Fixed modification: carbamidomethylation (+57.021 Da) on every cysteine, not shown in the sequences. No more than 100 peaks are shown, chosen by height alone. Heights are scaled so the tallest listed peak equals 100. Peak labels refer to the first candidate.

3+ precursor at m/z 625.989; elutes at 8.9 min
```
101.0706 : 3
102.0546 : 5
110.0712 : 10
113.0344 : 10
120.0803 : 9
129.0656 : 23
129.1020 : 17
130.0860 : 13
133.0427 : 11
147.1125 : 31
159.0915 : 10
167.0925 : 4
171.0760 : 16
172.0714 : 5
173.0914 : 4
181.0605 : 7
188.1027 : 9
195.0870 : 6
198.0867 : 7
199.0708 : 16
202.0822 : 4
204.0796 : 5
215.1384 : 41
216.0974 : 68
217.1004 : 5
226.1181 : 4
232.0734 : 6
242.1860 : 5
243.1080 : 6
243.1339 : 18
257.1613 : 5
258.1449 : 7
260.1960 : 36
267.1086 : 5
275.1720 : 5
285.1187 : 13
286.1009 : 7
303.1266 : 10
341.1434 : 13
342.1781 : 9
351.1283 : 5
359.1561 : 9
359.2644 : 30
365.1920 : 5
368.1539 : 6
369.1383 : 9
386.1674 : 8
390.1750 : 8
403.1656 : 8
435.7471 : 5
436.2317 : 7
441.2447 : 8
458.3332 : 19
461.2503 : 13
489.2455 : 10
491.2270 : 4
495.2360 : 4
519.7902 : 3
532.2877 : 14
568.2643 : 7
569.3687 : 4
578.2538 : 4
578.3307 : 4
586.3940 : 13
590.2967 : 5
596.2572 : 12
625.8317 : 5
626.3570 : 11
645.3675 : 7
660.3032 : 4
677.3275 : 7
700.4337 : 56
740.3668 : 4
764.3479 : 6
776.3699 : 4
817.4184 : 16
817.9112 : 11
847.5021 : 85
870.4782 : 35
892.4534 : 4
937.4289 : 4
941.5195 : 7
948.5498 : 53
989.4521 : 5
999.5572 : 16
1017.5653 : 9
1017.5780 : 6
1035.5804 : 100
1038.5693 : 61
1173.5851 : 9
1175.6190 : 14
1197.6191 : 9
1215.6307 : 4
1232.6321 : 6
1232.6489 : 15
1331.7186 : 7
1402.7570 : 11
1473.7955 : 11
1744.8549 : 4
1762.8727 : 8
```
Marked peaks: 101.0706 (immonium Q), 102.0546 (immonium E), 110.0712 (immonium H), 129.1020 (y1-18), 130.0860 (y1-17), 133.0427 (immonium C(cam)), 147.1125 (y1), 159.0915 (immonium W), 215.1384 (a2), 243.1339 (b2), 257.1613 (y2-18), 258.1449 (y2-17), 275.1720 (y2), 365.1920 (internal-AVGH), 403.1656 (b3), 435.7471 (y7(2+)), 461.2503 (y3), 519.7902 (y9(2+)), 532.2877 (y4), 578.3307 (internal-PAPQIA), 645.3675 (y5), 817.4184 (y15(2+)), 870.4782 (y7), 941.5195 (y8), 1038.5693 (y9), 1175.6190 (y10), 1215.6307 (y11-17), 1232.6489 (y11), 1331.7186 (y12), 1402.7570 (y13), 1473.7955 (y14), 1744.8549 (y16-18), 1762.8727 (y16)
Assignment: LECAAVGHPAPQIAWQK (near certain)
Chemical formula: C84H130N24O23S | Calculated mass: 1874.9461 Da | Observed mass: 1874.945 Da | Order not shown by the fragments: P11-Q12

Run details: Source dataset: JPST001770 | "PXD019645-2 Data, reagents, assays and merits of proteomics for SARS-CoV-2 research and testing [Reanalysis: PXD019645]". The digesting enzyme was trypsin. The data come from Orbitrap Fusion Lumos.